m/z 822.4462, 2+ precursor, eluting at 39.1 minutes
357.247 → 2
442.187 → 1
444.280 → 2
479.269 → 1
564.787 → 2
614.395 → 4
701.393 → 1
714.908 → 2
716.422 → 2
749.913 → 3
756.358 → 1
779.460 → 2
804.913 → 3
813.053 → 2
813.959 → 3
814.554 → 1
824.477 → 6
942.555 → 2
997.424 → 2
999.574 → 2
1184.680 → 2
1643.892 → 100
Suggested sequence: TDKDGKGIQSLGSPIK - very likely, 90%
Modifications: none | Intensity explained: 76% | Cleavages seen: 5 of 15 | Protein: Sciellin (SCEL, O95171) | Stretches of unproven order: T1-D4, G5-K6, I8-G12, P14-K16
Annotation:
357.247  y3
442.187  b4-H2O
444.280  y4
942.555  y9
999.574  y10
1184.680  y12
1643.892  precursor

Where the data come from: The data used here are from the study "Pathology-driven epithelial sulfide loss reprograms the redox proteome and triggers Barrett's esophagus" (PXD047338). The material is from Homo sapiens. Conditions of this sample: material: esophageal biopsy. Digestion of the proteins employed trypsin. Note that the instrument was timsTOF Pro 2.